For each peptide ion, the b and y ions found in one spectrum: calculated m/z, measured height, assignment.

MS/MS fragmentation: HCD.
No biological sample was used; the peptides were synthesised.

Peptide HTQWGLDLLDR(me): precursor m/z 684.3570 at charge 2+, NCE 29
1. '189.135','450' = y1
2. '239.114','999' = b2
3. '304.162','40' = y2
4. '367.172','120' = b3
5. '530.330','260' = y4
6. '553.252','130' = b4
7. '758.441','50' = y6
8. '815.462','559' = y7
9. '838.384','110' = b7
10. '1001.541','599' = y8
11. '1129.600','739' = y9
12. '1179.579','50' = b10
13. '1230.648','509' = y10

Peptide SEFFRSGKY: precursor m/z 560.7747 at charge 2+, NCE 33
1. '182.081','240' = y1
2. '217.082','659' = b2
3. '310.176','60' = y2
4. '364.150','60' = b3
5. '379.203','20' = y6^2+
6. '452.737','280' = y7^2+
7. '454.230','30' = y4
8. '470.238','20' = b8^2+
9. '517.259','70' = y8^2+
10. '610.331','140' = y5
11. '667.320','90' = b5
12. '754.352','30' = b6
13. '757.399','480' = y6
14. '811.373','150' = b7
15. '904.468','999' = y7
16. '939.468','240' = b8
17. '1033.510','40' = y8

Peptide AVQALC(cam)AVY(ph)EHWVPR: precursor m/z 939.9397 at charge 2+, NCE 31
1. '171.113','220' = b2
2. '175.119','160' = y1
3. '272.172','999' = y2
4. '299.171','939' = b3
5. '370.208','989' = b4
6. '371.240','460' = y3
7. '483.293','300' = b5
8. '557.319','310' = y4
9. '618.782','70' = y9^2+
10. '643.323','100' = b6
11. '694.378','440' = y5
12. '698.797','250' = y10^2+
13. '714.360','100' = b7
14. '755.339','170' = y11^2+
15. '790.858','140' = y12^2+
16. '813.429','30' = b8
17. '823.421','260' = y6
18. '854.887','70' = y13^2+
19. '1066.451','809' = y7
20. '1165.519','659' = y8
21. '1236.556','969' = y9
22. '1322.560','80' = b11
23. '1396.587','869' = y10
24. '1508.639','70' = b12
25. '1509.671','430' = y11
26. '1580.708','290' = y12
27. '1607.708','70' = b13

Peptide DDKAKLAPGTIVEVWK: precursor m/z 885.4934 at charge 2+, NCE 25
1. '147.113','160' = y1
2. '333.192','330' = y2
3. '359.156','80' = b3
4. '430.193','320' = b4
5. '432.261','120' = y3
6. '558.288','250' = b5
7. '669.867','110' = b13^2+
8. '671.372','519' = b6
9. '706.419','70' = y13^2+
10. '719.401','190' = b14^2+
11. '742.409','779' = b7
12. '770.466','380' = y14^2+
13. '773.456','60' = y6
14. '812.441','180' = b15^2+
15. '827.980','220' = y15^2+
16. '1028.578','999' = y9
17. '1099.615','440' = y10
18. '1212.699','290' = y11
19. '1340.794','80' = y12

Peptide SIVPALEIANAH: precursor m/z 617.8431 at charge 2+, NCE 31
1. '156.077','170' = y1
2. '201.123','999' = b2
3. '227.114','40' = y2
4. '300.192','140' = b3
5. '341.157','110' = y3
6. '397.245','10' = b4
7. '412.194','190' = y4
8. '468.251','879' = y9^2+
9. '517.785','100' = y10^2+
10. '525.278','170' = y5
11. '654.321','180' = y6
12. '767.405','250' = y7
13. '838.442','170' = y8
14. '935.495','629' = y9
15. '1034.563','40' = y10

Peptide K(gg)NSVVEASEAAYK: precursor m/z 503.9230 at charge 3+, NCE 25
1. '147.113','130' = y1
2. '272.148','30' = b4^2+
3. '310.176','140' = y2
4. '321.682','50' = b5^2+
5. '334.666','40' = y6^2+
6. '357.188','80' = b2
7. '370.185','100' = y7^2+
8. '381.213','110' = y3
9. '386.203','100' = b6^2+
10. '421.722','60' = b7^2+
11. '444.220','210' = b3
12. '452.250','270' = y4
13. '484.240','120' = y9^2+
14. '543.289','999' = b4
15. '565.278','40' = b10^2+
16. '581.293','240' = y5
17. '642.357','609' = b5
18. '668.325','719' = y6
19. '739.362','769' = y7
20. '771.400','350' = b6
21. '842.437','70' = b7
22. '868.405','719' = y8
23. '967.473','230' = y9

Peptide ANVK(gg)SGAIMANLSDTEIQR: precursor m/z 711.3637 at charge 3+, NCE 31
1. '175.119','90' = y1
2. '186.087','270' = b2
3. '285.156','60' = b3
4. '303.178','80' = y2
5. '416.262','90' = y3
6. '428.238','30' = b8^2+
7. '493.758','30' = b9^2+
8. '527.294','70' = b4
9. '529.277','50' = b10^2+
10. '538.273','10' = y9^2+
11. '545.304','80' = y4
12. '586.298','40' = b11^2+
13. '614.326','40' = b5
14. '639.311','10' = y11^2+
15. '642.840','30' = b12^2+
16. '646.352','290' = y5
17. '671.347','20' = b6
18. '742.384','120' = b7
19. '761.379','330' = y6
20. '848.411','999' = y7
21. '855.468','260' = b8
22. '915.457','10' = b17^2+
23. '924.468','20' = y16^2+
24. '961.495','180' = y8
25. '986.509','90' = b9
26. '1057.546','80' = b10
27. '1075.538','210' = y9
28. '1146.575','130' = y10
29. '1171.589','70' = b11
30. '1277.615','40' = y11

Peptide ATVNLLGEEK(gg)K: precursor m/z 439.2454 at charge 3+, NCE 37
1. '147.113','130' = y1
2. '173.092','330' = b2
3. '386.203','220' = b4
4. '389.251','539' = y2
5. '499.287','140' = b5
6. '518.293','250' = y3
7. '647.336','420' = y4
8. '704.357','999' = y5
9. '817.441','340' = y6
10. '930.525','140' = y7
11. '1044.568','60' = y8

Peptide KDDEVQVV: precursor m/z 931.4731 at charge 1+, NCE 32
1. '118.086','50' = y1
2. '244.129','300' = b2
3. '359.156','350' = b3
4. '488.199','410' = b4
5. '587.267','999' = b5
6. '715.326','819' = b6
7. '814.394','899' = b7

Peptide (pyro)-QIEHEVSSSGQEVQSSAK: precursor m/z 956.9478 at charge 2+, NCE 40
1. '147.113','230' = y1
2. '218.150','180' = y2
3. '225.123','30' = b2
4. '305.182','190' = y3
5. '354.166','10' = b3
6. '392.214','290' = y4
7. '467.235','20' = y9^2+
8. '491.225','989' = b4
9. '520.273','180' = y5
10. '619.341','130' = y6
11. '620.267','999' = b5
12. '647.781','30' = b12^2+
13. '719.336','360' = b6
14. '748.384','40' = y7
15. '806.368','120' = b7
16. '893.400','30' = b8
17. '933.464','30' = y9
18. '980.432','20' = b9
19. '1020.496','30' = y10
20. '1037.453','30' = b10
21. '1107.528','30' = y11
22. '1165.512','80' = b11
23. '1194.560','70' = y12
24. '1293.628','40' = y13
25. '1294.555','110' = b12
26. '1393.623','20' = b13
27. '1422.671','20' = y14